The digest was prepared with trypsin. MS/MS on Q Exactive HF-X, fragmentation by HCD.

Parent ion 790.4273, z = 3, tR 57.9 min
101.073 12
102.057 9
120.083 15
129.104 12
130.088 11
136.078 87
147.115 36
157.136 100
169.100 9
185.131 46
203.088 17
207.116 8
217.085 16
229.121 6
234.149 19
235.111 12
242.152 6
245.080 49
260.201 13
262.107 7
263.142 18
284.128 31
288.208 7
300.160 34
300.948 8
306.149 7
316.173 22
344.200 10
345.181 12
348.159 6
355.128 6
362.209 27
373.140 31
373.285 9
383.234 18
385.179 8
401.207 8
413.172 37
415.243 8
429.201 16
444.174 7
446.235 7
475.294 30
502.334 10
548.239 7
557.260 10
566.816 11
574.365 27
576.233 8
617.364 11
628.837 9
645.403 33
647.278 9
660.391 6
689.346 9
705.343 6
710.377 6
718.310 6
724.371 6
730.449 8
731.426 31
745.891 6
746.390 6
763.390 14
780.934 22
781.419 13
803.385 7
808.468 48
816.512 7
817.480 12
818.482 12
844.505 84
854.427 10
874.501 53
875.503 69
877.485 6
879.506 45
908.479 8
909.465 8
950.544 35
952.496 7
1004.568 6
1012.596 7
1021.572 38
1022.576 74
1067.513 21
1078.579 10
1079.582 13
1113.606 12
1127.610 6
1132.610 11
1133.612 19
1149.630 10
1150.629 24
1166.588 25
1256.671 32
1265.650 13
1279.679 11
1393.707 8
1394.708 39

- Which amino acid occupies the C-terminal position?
  Lysine, K.

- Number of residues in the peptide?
  A total of 22 residues.

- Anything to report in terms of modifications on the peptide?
  No, none.

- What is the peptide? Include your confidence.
  KAALFEAIPADEYAAYAVLQSK
How sure: firm, 99%
Close rivals: none

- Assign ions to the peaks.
  101.073 -> immonium Q | 102.057 -> immonium E | 120.083 -> immonium F | 129.104 -> y1-18 | 130.088 -> y1-17 | 136.078 -> immonium Y | 147.115 -> y1 | 234.149 -> y2 | 284.128 -> internal PAD | 306.149 -> internal YAA | 344.200 -> y3-18 | 345.181 -> y3-17 | 348.159 -> internal FEA | 362.209 -> y3 | 413.172 -> internal PADE | 475.294 -> y4 | 574.365 -> y5 | 628.837 -> b12^2 | 645.403 -> y6 | 647.278 -> internal PADEYA | 710.377 -> b13^2 | 731.426 -> b7 | 745.891 -> b14^2 | 746.390 -> b14^2+i | 763.390 -> y14^2 | 808.468 -> y7 | 816.512 -> a8 | 844.505 -> b8 | 854.427 -> b16-17^2 | 879.506 -> y8 | 950.544 -> y9 | 1012.596 -> b10 | 1113.606 -> y10 | 1256.671 -> b12
Likely interfering peptide: MAIVVDDIIDTGYR, charge 2, m/z 790.91; its peaks: 203.088 -> b2 | 316.173 -> b3 | 415.243 -> b4 | 724.371 -> y6 | 1067.513 -> y9 | 1166.588 -> y10 | 1265.650 -> y11